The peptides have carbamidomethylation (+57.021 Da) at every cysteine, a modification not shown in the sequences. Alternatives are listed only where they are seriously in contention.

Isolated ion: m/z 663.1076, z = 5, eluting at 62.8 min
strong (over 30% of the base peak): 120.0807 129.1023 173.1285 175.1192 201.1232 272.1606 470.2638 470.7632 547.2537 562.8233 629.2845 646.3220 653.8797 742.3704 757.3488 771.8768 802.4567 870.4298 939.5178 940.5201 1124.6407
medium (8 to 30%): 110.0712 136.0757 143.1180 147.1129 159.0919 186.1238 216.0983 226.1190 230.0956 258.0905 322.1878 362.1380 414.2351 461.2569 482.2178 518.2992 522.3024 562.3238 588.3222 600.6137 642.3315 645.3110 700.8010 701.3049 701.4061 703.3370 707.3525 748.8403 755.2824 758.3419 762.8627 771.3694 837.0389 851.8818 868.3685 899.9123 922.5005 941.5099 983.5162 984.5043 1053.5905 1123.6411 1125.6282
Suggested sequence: GKM[Oxidation]DVVGTGQCHNIPCEEGDKLQLFCFR (0.99)
Formula: C139H219N41O45S4
Error: +0.7 ppm
Matched intensity: 34%
Bonds covered: 15 of 27
From protein: Gamma-interferon-inducible protein 16 (IFI16, Q16666)
Protein positions: 341-368
Species: Homo sapiens
Peak annotations: 110.0712: H immonium, 120.0807: F immonium, 175.1192: y1+, 186.1238: b2+, 216.0983: internal GTG, 322.1878: y2+, 362.1380: internal M[Oxidation]DV, 414.2351: internal GDKL, 482.2178: y3+, 547.2537: b5+, 629.2845: y4+, 642.3315: y10++, 646.3220: b6+, 700.8010: b13++, 701.3049: b13++ iso1, 703.3370: b7+, 742.3704: y5+, 748.8403: b14-NH3++, 757.3488: b14++, 762.8627: y12-NH3++, 771.3694: y12++, 771.8768: y12++ iso1, 870.4298: y6+, 899.9123: y14++, 983.5162: y7+

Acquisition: Organism of origin: Homo sapiens. The sample: clinical group: histologically normal; time: adult; material: B cells; extract: SDS-PAGE gel protein fractionation; method: gel fractionation, LTQ Orbitrap Elite; fraction: 09. Proteins were subjected to digestion with trypsin. The spectra were recorded with HCD fragmentation.